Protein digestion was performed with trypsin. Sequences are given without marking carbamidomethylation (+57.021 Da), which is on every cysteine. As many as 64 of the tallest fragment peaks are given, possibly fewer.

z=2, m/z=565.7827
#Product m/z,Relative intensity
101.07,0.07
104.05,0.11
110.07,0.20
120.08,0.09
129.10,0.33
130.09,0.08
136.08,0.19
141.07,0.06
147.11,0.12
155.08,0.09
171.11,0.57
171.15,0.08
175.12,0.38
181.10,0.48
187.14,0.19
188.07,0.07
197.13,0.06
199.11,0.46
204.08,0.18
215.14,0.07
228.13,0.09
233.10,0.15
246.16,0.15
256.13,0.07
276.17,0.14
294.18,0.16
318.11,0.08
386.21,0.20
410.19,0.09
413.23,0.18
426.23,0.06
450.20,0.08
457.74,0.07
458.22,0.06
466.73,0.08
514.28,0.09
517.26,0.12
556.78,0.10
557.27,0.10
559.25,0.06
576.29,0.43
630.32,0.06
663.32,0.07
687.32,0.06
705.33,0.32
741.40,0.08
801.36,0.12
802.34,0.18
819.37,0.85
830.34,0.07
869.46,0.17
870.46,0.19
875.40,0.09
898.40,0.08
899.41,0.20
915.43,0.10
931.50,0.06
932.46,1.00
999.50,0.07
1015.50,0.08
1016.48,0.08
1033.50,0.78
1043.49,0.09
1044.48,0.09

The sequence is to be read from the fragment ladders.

Since the precursor at m/z 565.7827 has charge 2+, its neutral mass is 1129.551 Da.

y ladder, read from the C-terminal end, beginning with water plus a proton (19.018):
y1 175.12: +156.10 = R
y2 276.17: +101.05 = T
y3 413.23: +137.06 = H
y4 576.29: +163.06 = Y
y5 705.33: +129.04 = E
y6 819.37: +114.04 = N
y7 932.46: +113.09 = L/I
y8 1033.50: +101.04 = T
From the last y ion to the intact peptide (MH+): 97.06 = P

Reading from the N-terminal end, the b series starts at a proton (1.007):
b2 199.11: +198.10 = a gap that may be P + T (this step gives no order)
b4 426.23: +227.12 = a gap that may be A + R, or L/I + N, or Q + V (this step gives no order)

matched_peptide = PTLNEYHTR; calculated_mass = 1129.552 Da. The ladders do not distinguish L from I.

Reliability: high
Peak identities:
* 110.07 = immonium H
* 136.08 = immonium Y
* 171.11 = a2
* 175.12 = y1
* 181.10 = b2-18
* 187.14 = int TL-28
* 197.13 = int TL-18
* 199.11 = b2
* 215.14 = int TL
* 228.13 = int LN
* 276.17 = y2
* 294.18 = b3-18
* 410.19 = y6^2
* 413.23 = y3
* 426.23 = b4
* 458.22 = y7-17^2
* 466.73 = y7^2
* 517.26 = y8^2
* 556.78 = p-18^2
* 557.27 = p-17^2
* 576.29 = y4
* 687.32 = y5-18
* 705.33 = y5
* 801.36 = y6-18
* 802.34 = y6-17
* 819.37 = y6
* 915.43 = y7-17
* 932.46 = y7
* 1015.50 = y8-18
* 1016.48 = y8-17
* 1033.50 = y8